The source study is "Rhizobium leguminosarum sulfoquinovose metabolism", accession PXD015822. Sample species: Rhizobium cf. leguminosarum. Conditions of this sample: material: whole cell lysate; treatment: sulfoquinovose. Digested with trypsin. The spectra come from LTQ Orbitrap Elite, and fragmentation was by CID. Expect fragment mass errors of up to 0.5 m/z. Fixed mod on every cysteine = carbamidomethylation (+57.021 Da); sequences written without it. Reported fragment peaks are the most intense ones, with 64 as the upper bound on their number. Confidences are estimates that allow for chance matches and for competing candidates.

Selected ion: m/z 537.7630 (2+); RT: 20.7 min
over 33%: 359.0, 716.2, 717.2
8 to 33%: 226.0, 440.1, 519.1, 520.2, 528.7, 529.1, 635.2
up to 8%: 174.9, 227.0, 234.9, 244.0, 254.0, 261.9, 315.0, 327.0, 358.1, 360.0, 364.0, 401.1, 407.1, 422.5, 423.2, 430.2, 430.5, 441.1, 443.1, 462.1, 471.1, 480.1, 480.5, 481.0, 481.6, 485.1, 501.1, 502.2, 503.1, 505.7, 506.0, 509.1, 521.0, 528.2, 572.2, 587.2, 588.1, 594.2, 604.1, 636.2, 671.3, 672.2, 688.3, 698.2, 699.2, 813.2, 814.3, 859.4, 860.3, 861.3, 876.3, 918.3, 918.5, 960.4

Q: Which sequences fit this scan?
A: RPADFEPKD
Probability correct: 99%

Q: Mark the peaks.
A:
ion	m/z
y2	261.9
y3	359.0
y5	635.2
b2	254.0
b4	440.1
b5	587.2
b6	716.2
b7	813.2
y4-17	471.1
b6-18	698.2
a2	226.0
a6	688.3
precursor-18^2	528.7
y3 iso1	360.0
b4 iso1	441.1
b5 iso1	588.1
y5 iso1	636.2
b6 iso1	717.2
b7 iso1	814.3

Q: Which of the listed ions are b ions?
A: b2, b4, b5, b6 and b7.

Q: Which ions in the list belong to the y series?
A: y2, y3 and y5.

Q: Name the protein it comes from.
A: Aldo/keto reductase (A4A59_25410, A0A154IEM4, Rhizobium leguminosarum), residues 341 to 349 (not unique: other genes encoding it, 12).